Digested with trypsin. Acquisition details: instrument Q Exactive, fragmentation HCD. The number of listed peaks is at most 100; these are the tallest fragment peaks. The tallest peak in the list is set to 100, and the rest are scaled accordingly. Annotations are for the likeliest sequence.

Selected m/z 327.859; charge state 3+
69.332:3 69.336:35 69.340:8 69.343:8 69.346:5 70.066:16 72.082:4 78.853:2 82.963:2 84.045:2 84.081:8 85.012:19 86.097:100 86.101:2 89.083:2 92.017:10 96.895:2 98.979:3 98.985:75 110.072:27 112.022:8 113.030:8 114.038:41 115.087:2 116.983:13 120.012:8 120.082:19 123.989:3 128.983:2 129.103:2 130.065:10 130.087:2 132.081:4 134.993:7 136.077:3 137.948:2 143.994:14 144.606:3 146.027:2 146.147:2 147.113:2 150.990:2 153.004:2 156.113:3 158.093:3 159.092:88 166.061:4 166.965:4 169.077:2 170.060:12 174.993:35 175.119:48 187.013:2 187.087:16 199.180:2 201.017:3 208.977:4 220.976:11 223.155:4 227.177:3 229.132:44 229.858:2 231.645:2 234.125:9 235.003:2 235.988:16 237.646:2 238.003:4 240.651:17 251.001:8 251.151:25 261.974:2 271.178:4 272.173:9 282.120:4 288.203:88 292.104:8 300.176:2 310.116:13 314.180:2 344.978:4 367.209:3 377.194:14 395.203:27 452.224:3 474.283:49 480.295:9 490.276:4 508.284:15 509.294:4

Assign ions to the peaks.
175.119	y1 +R
288.203	y2 +L
144.606	y2^2
474.283	y3 +W
237.646	y3^2
251.151	b2 +LH
395.203	b4 +SG
508.284	b5 +L
158.093	y1-NH3
271.178	y2-NH3
229.132	y3-NH3^2
377.194	b4-H2O
490.276	b5-H2O
223.155	a2
367.209	a4
480.295	a5
282.120	internal-HSG
86.097	imm L/I
110.072	imm H
159.092	imm W

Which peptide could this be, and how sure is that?
LHSGLWLR (0.98)

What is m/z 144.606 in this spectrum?
m/z 144.606 is y2^2: the last 2 residues (LR), charge 2+.